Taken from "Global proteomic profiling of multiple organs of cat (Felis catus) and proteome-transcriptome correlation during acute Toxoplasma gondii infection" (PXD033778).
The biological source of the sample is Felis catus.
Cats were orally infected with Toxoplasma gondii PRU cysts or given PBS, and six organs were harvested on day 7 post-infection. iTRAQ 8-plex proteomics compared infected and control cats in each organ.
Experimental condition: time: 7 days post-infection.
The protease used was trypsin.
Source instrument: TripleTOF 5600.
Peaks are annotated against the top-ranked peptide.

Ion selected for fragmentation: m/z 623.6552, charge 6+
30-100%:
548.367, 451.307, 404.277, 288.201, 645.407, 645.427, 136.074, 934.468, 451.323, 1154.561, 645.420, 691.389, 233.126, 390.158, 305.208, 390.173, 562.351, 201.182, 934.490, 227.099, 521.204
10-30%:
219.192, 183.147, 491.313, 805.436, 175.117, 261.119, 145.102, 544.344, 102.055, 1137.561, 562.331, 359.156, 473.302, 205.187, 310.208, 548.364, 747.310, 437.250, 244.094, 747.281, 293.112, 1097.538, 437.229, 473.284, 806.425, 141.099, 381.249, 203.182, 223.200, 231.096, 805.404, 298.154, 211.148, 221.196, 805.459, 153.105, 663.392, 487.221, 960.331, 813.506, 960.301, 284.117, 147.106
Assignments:
451.323  y1
548.367  y2
645.427  y3
813.506  y5
404.277  b1
491.313  b2
562.351  b3
691.389  b4
805.436  b5
934.468  b6
1097.538  b7
1154.561  b8
473.302  b2-H2O
544.344  b3-H2O
663.392  a4
359.156  int TEQ
381.249  int PIVA
521.204  int PYEM
102.055  E immonium
136.074  Y immonium
Matches:
#1 (itraq8)-VSAENEYGVGEPYEMPEPIVATEQPAPPK(itraq8) (0.90)
Modifications: an iTRAQ 8-plex tag on the N-terminus and an iTRAQ 8-plex tag on K29 | Theoretical neutral mass: 3735.8803 Da | Error: +1.9 ppm | Bonds covered: 12 of 28 | Source protein: Titin (TTN, A0ABI8A553) | Protein positions: 30665-30693 | Measured neutral mass: 3735.888 Da | Order not fixed by the main ion series: V9-Q24, P25-A26